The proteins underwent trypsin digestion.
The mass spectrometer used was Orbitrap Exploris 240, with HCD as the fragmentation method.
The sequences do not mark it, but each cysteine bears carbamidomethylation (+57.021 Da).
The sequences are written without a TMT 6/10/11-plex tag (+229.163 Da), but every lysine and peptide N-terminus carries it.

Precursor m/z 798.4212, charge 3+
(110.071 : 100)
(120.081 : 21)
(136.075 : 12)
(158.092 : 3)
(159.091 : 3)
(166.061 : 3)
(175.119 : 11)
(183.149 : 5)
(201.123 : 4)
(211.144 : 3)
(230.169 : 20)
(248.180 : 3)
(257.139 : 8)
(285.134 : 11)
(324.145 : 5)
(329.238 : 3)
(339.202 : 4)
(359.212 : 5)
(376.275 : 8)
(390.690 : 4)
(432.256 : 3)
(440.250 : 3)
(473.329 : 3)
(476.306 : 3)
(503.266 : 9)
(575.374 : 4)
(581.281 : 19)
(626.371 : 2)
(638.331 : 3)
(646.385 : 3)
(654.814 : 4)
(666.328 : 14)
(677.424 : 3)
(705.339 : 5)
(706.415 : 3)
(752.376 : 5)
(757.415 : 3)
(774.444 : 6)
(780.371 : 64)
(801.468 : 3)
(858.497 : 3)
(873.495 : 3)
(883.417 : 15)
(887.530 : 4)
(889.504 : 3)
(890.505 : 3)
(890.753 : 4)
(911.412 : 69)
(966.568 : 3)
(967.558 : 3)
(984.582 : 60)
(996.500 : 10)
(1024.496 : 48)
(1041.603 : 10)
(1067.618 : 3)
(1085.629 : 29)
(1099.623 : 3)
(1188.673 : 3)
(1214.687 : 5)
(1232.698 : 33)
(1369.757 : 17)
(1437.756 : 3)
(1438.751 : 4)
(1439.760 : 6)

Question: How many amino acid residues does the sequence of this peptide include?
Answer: A total of 19 residues.

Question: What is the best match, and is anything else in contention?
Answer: {"ESGYNMIHFTPLQTLGLSR": "99%"}

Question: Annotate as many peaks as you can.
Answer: 110.071 [imm H], 120.081 [imm F], 136.075 [imm Y], 158.092 [y1-NH3], 175.119 [y1], 183.149 [int. PL-CO], 201.123 [int. LS], 211.144 [int. PL], 230.169 [tag ion], 257.139 [int. HF-CO], 285.134 [int. HF], 339.202 [int. PLQ], 359.212 [b1], 432.256 [y4], 440.250 [int. TPLQ], 503.266 [b3], 581.281 [b8²⁺], 638.331 [a4], 646.385 [y6], 654.814 [b9²⁺], 666.328 [b4], 705.339 [b10²⁺], 752.376 [a5], 757.415 [y7-NH3], 774.444 [y7], 780.371 [b5], 883.417 [a6], 887.530 [y8], 911.412 [b6], 966.568 [y9-H2O], 967.558 [y9-NH3], 984.582 [y9], 996.500 [a7], 1024.496 [b7], 1067.618 [y10-H2O], 1085.629 [y10], 1214.687 [y11-H2O], 1232.698 [y11], 1369.757 [y12]

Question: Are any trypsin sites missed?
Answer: No missed sites.

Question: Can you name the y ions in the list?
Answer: y1, y4, y6, y7, y8, y9, y10, y11 and y12.

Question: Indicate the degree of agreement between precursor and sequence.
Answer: Error in ppm: +0.2 (calculated m/z 798.4210).

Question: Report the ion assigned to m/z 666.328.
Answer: The peak at m/z 666.328 is the ion b4, which here means the first 4 residues (ESGY), charge 1+.